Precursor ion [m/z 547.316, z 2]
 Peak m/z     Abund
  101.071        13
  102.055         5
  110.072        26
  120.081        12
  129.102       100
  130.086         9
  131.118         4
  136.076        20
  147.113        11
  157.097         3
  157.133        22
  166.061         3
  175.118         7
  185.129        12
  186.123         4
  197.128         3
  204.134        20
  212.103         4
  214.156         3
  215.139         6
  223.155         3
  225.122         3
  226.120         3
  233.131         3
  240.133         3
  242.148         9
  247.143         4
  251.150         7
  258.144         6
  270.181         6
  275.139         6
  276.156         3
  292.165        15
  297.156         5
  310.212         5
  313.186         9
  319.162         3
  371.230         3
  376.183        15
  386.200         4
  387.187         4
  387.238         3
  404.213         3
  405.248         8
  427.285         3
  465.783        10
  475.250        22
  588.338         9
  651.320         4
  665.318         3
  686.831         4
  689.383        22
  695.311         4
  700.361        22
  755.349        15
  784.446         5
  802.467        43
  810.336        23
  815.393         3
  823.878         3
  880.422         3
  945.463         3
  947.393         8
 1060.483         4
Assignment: YKLTIVGDGK (99%)
Mods: none | Elemental formula: C50H84N12O15 | Bond coverage: 9 of 9 | Neutral mass: 1092.617 Da
Labelled peaks:
147.113  y1
204.134  y2
319.162  y3
376.183  y4
475.250  y5
588.338  y6
689.383  y7
802.467  y8
465.783  y9^2
292.165  b2
405.248  b3
129.102  y1-H2O
130.086  y1-NH3
186.123  y2-H2O
275.139  b2-NH3
387.238  b3-H2O
270.181  IVG internal
371.230  TIVG internal
136.076  Y immonium

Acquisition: The sample originates from Mus musculus. Experimental condition: genotype: wild type; material: forebrain; extract: integral membrane fraction (carbonate-extracted); time: adult. Digestion: trypsin.